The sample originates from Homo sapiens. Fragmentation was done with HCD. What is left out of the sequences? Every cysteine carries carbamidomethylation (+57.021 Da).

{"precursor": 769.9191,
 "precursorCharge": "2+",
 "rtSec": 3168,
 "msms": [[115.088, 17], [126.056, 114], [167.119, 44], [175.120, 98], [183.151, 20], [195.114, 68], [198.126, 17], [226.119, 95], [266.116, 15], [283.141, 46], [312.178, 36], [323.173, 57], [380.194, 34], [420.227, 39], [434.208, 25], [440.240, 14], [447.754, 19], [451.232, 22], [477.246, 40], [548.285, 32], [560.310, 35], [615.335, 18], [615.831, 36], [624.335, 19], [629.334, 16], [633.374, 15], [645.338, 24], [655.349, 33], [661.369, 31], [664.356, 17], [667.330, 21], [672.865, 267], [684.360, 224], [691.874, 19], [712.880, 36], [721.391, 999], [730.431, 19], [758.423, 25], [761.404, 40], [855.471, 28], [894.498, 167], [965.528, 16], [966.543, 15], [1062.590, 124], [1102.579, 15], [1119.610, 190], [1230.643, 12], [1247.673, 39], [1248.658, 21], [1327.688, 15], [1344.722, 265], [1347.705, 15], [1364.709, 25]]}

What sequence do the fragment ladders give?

Taking the precursor at m/z 769.9191 with its charge of 2+, we get a neutral mass of 1537.824 Da.

The y ions, taken from the C-terminus, build up from water plus a proton (19.018):
y1 175.120: +156.102 = R
y2 312.178: +137.058 = H
y3 440.240: +128.062 = Q
y5 684.360: +244.120 = a gap, perhaps F + P, or L/I + M
y7 894.498: +210.138 = a gap, perhaps L/I + P
y8 965.528: +71.030 = A
y9 1062.590: +97.062 = P
y10 1119.610: +57.020 = G
y11 1247.673: +128.063 = Q
y12 1344.722: +97.049 = P
Remainder from the last y ion to MH+: 194.11 = perhaps P + P

With a proton (1.007) as the starting point, the b ladder from the N-terminus reads:
b2 195.114: +194.107 = perhaps P + P
b4 420.227: +225.113 = a gap, perhaps P + Q
b5 477.246: +57.019 = G
b7 645.338: +168.092 = a gap, perhaps A + P
b9 855.471: +210.133 = a gap, perhaps L/I + P
b 1364.709: +509.238 = residues not identified by this step
Remainder from the last b ion to MH+ minus water: 156.11 = R

That gives <194.107>PQGPA<210.133><244.120>QHR; these steps do not settle the rest.

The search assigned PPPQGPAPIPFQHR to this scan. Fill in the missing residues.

PP accounts for the 194.107 gap (calc. 194.106).
PI accounts for the 210.133 gap (calc. 210.137).
PF accounts for the 244.120 gap (calc. 244.121).
Whole peptide: calculated 1537.815 Da, measured 1537.824.

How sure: 99%
Peak identities: 167.119 [a2], 175.120 [y1], 195.114 [b2], 198.126 [PQ-CO internal], 226.119 [PQ internal], 283.141 [PQG internal], 312.178 [y2], 323.173 [PPQ internal], 380.194 [PPQG internal], 420.227 [b4], 440.240 [y3], 447.754 [y7++], 451.232 [PQGPA internal], 477.246 [b5], 548.285 [PPQGPA internal], 560.310 [y10++], 615.831 [y11-NH3++], 624.335 [y11++], 645.338 [b7], 664.356 [y12-NH3++], 667.330 [y5-NH3], 672.865 [y12++], 684.360 [y5], 712.880 [y13-NH3++], 721.391 [y13++], 761.404 [p-NH3++], 855.471 [b9], 894.498 [y7], 965.528 [y8], 1062.590 [y9], 1102.579 [y10-NH3], 1119.610 [y10], 1230.643 [y11-NH3], 1247.673 [y11], 1327.688 [y12-NH3], 1344.722 [y12], 1347.705 [b13-NH3], 1364.709 [b13]